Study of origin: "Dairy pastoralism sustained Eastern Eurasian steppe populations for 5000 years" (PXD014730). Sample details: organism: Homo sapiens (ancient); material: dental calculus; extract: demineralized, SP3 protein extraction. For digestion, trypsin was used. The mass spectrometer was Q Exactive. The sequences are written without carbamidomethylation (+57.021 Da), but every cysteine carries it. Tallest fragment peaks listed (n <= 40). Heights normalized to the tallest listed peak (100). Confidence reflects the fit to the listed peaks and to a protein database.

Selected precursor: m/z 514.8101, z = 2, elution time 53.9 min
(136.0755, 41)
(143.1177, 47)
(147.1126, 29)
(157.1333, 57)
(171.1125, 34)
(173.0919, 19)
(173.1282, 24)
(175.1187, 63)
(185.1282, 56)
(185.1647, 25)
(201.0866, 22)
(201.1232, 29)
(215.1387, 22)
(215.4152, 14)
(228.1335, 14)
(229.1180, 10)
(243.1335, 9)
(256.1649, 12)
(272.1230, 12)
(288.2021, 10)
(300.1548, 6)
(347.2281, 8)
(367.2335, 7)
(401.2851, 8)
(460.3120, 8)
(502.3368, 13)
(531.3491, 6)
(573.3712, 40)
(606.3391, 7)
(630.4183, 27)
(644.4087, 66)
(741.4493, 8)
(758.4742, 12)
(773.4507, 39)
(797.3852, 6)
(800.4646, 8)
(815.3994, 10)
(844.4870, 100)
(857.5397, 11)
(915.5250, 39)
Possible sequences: {"LAAQ[+0.9840]AATLLR": "firm, 99%"}
Modifications: deamidation on Q4
Theoretical neutral mass: 1027.6026 Da
Intensity explained: 59%
Bond coverage: 9 of 9
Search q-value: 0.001
Residues the ladder does not order: none
Annotation:
y8 844.4870
y6 644.4087
y1 175.1187
a2 157.1333
b2 185.1282
y5 573.3712
y7 773.4507
y9 915.5250
internal TL 215.1387
internal AQ[+0.9840] 201.0866
internal AT 173.0919
y4 502.3368
b3 256.1649
internal AAQ[+0.9840] 272.1230
y2 288.2021
y3 401.2851